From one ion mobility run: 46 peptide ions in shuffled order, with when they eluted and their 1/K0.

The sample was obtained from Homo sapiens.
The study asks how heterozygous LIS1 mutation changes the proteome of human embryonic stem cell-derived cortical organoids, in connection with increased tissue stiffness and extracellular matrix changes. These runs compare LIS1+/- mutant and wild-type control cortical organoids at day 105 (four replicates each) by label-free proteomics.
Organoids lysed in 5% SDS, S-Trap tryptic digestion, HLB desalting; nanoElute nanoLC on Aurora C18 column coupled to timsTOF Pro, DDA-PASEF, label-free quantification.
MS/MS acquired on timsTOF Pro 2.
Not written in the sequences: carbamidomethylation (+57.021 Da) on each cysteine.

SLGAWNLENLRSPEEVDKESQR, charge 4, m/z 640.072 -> 1/K0 0.861, RT 51.7 min
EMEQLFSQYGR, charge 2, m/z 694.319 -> 1/K0 0.933, RT 49.2 min
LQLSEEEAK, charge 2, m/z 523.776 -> 1/K0 0.846, RT 18.9 min
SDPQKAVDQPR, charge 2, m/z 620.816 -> 1/K0 0.920, RT 7.0 min
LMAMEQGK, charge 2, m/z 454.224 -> 1/K0 0.764, RT 14.4 min
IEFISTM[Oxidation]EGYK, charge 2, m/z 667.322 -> 1/K0 0.915, RT 42.7 min
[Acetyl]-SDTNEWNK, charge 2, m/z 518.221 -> 1/K0 0.802, RT 4.3 min
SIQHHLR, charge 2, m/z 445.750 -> 1/K0 0.762, RT 0.9 min
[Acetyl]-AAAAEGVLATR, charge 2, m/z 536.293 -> 1/K0 0.875, RT 50.7 min
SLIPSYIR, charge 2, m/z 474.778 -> 1/K0 0.805, RT 48.1 min
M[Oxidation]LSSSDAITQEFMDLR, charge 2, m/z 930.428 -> 1/K0 1.066, RT 67.8 min
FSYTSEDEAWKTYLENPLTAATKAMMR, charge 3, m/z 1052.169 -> 1/K0 1.011, RT 87.5 min
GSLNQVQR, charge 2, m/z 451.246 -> 1/K0 0.763, RT 7.5 min
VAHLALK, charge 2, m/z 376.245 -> 1/K0 0.722, RT 10.8 min
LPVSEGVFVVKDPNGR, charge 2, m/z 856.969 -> 1/K0 1.113, RT 47.4 min
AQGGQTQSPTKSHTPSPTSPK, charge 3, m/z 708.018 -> 1/K0 0.913, RT 7.2 min
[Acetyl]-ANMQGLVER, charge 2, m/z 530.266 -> 1/K0 0.821, RT 45.8 min
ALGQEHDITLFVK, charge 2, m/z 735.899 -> 1/K0 1.002, RT 48.4 min
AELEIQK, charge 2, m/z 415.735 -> 1/K0 0.738, RT 15.9 min
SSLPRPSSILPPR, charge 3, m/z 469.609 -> 1/K0 0.786, RT 40.5 min
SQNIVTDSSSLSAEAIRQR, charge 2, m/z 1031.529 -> 1/K0 1.259, RT 41.7 min
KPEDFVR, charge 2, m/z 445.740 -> 1/K0 0.775, RT 10.0 min
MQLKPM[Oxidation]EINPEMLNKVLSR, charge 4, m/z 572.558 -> 1/K0 0.859, RT 60.5 min
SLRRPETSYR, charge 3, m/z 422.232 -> 1/K0 0.740, RT 8.4 min
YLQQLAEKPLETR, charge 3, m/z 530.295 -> 1/K0 0.831, RT 37.8 min
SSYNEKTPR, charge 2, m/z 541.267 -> 1/K0 0.848, RT 3.9 min
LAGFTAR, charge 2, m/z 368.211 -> 1/K0 0.723, RT 18.3 min
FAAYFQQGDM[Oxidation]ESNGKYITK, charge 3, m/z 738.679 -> 1/K0 0.916, RT 39.1 min
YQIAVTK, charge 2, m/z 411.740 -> 1/K0 0.743, RT 19.3 min
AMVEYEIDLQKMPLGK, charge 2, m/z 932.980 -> 1/K0 1.130, RT 60.3 min
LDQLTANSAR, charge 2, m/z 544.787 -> 1/K0 0.864, RT 15.7 min
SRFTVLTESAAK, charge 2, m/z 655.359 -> 1/K0 0.920, RT 27.0 min
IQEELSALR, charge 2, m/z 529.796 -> 1/K0 0.841, RT 34.0 min
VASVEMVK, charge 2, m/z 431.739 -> 1/K0 0.759, RT 18.8 min
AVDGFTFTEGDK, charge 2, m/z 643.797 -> 1/K0 0.896, RT 43.0 min
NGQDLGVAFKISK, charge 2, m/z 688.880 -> 1/K0 0.973, RT 39.5 min
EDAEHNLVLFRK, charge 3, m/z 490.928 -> 1/K0 0.749, RT 32.0 min
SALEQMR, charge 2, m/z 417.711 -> 1/K0 0.741, RT 12.8 min
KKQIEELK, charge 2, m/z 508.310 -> 1/K0 0.841, RT 4.0 min
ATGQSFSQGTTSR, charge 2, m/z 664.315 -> 1/K0 0.917, RT 9.2 min
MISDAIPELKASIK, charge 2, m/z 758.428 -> 1/K0 1.005, RT 53.1 min
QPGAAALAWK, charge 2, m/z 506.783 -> 1/K0 0.808, RT 33.3 min
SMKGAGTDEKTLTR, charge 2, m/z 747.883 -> 1/K0 0.998, RT 7.8 min
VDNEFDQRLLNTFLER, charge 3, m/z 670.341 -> 1/K0 0.822, RT 72.3 min
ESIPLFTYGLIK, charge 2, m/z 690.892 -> 1/K0 0.941, RT 75.7 min
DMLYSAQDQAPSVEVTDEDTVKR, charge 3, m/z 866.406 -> 1/K0 0.971, RT 48.9 min